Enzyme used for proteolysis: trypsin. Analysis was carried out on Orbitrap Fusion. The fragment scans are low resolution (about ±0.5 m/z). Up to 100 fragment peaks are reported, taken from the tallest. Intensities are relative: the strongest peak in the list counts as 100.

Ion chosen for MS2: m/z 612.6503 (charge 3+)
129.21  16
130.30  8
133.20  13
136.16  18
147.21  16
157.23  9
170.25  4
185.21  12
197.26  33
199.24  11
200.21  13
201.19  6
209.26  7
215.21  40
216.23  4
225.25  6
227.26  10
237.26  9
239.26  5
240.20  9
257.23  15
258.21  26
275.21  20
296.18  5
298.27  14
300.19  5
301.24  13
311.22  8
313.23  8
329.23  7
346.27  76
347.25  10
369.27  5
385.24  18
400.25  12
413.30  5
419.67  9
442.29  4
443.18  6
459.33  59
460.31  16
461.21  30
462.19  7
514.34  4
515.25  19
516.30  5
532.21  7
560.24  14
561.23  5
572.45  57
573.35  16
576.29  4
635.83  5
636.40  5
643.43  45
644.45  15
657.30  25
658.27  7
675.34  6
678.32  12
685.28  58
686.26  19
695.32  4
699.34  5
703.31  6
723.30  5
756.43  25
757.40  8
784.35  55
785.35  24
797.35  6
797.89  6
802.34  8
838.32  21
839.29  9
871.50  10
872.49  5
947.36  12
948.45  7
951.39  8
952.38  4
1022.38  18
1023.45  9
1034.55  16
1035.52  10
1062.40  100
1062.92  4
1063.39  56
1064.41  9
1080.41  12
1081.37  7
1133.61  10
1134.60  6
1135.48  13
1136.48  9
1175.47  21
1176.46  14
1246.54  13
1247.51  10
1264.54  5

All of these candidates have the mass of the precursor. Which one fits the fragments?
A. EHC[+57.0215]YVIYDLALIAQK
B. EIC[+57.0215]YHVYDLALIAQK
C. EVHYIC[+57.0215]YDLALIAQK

Pick B, EIC[+57.0215]YHVYDLALIAQK.

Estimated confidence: 99%
Ion assignments:
136.16 imm Y
147.21 y1
215.21 a2
225.25 b2-H2O
257.23 y2-H2O
258.21 y2-NH3
275.21 y2
329.23 y3-NH3
346.27 y3
385.24 b3-H2O
442.29 y4-NH3
459.33 y4
460.31 y4 iso1
572.45 y5
573.35 y5 iso1
635.83 y11^2+
643.43 y6
644.45 y6 iso1
675.34 a5
685.28 b5-H2O
686.26 b5-H2O iso1
703.31 b5
756.43 y7
757.40 y7 iso1
784.35 b6-H2O
785.35 b6-H2O iso1
802.34 b6
871.50 y8
872.49 y8 iso1
1034.55 y9
1035.52 y9 iso1
1080.41 b8
1081.37 b8 iso1
1133.61 y10
1134.60 y10 iso1
1264.54 b10